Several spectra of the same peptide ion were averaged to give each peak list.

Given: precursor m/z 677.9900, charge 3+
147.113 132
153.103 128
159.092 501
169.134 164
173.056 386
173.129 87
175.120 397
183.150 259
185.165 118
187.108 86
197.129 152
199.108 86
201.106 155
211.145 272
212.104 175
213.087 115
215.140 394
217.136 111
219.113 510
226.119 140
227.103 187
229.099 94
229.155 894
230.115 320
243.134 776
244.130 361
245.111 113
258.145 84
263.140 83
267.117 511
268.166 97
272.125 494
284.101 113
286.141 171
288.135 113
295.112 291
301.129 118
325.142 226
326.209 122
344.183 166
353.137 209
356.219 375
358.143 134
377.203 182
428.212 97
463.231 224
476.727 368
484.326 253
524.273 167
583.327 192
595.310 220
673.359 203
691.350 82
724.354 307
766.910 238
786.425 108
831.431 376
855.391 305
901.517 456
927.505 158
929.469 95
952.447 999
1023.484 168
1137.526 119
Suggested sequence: YMLSLTWNAPMEAFTEK - 0.99
PTMs: none; Elemental formula: C93H138N20O27S2; Calculated mass: 2030.9482 Da; Explained intensity: 29%; Source protein: NADPH:quinone oxidoreductase MdaB (mdaB, P0AEY5); Protein positions: 119-135; Species: Escherichia coli; Residues whose order the peaks leave open: Y1-M2, L3-W7, T15-E16
Fragment annotation: 952.447 is y8, 267.117 is a2, 159.092 is imm(W), 476.727 is y8^2+, 724.354 is y6, 855.391 is y7, 295.112 is b2, 595.310 is y5, 377.203 is y3, 1023.484 is y9, 524.273 is y4, 358.143 is int(PME), 147.113 is y1, 1137.526 is y10, 258.145 is y2-18, 691.350 is b6-18

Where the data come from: Material from Escherichia coli was analysed. Fragmentation | HCD.